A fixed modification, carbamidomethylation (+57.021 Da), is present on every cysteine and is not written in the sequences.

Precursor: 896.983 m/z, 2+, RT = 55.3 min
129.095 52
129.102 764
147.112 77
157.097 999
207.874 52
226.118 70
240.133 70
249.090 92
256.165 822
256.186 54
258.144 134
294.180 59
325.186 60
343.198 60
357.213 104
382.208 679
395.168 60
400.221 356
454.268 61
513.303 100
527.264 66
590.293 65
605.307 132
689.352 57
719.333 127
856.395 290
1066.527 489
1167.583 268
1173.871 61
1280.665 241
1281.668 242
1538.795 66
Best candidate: (+43.01)-IVSGIITPIHEQWEK [99%]
Mods: carbamylation on the N-terminus
Molecular formula: C82H129N21O24
Monoisotopic mass: 1791.9519 Da
Matched intensity: 89%
Bonds covered: 11 of 14
From protein: Proteasome inhibitor PI31 subunit (PSMF1, Q92530)
Position in protein: 134-148
Matched peaks:
- a1, 129.102
- y1, 147.112
- b1, 157.097
- b2, 256.165
- y2-H2O, 258.144
- b3-H2O, 325.186
- b3, 343.198
- int(VSGI), 357.213
- b4-H2O, 382.208
- int(HEQ), 395.168
- b4, 400.221
- b5, 513.303
- y4, 590.293
- int(PIHEQ), 605.307
- y5, 719.333
- y6, 856.395
- y8, 1066.527
- y9, 1167.583
- y10, 1280.665
- y10 isotope, 1281.668

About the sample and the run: Sample species: Homo sapiens. The sample: material: lung tissue; clinical group: lung squamous cell carcinoma tumor; method: label-free LC-MS/MS, Q Exactive, basic reversed-phase fractionation; fraction: bRPLC fraction 07. Digestion: trypsin. The experiment used HCD for fragmentation.